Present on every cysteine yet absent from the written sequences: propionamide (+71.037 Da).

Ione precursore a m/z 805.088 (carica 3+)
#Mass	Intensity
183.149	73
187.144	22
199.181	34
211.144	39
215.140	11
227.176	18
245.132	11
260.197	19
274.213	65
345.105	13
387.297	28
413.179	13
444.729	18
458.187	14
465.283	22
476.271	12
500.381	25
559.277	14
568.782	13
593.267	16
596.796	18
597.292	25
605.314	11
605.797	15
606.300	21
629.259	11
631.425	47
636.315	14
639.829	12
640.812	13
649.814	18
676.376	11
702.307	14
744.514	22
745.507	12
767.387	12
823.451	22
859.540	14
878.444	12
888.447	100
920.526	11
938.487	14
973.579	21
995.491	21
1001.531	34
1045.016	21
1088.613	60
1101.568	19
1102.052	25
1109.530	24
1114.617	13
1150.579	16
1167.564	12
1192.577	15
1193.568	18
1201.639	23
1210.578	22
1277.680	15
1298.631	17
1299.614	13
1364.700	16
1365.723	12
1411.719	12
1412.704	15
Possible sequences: {"IPAHWLYCLMLLLPIESCR": "fair, 75%", "IPLGFYYGHSYILPWESELK picked at isotope +1": "speculative, 5%"}
More than one sequence is compatible with the scan.
Fragment matches (top candidate):
183.149,a2
211.144,b2
444.729,y7²⁺
605.314,b5
767.387,y18³⁺
888.447,y7
1001.531,y8
1102.052,y17²⁺
1114.617,y9
1150.579,y18²⁺
1299.614,b10
1412.704,b11

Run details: This sample is of Mus musculus origin. Conditions of this sample: strain: C2C12A2 myoblast subclone; material: small extracellular vesicles (exosomes) from culture supernatant; extract: ultracentrifugation exosome pellet, SDS-PAGE in-gel trypsin digest. Digestion of the proteins employed trypsin. Spectra were recorded on Orbitrap Exploris 240 using HCD fragmentation.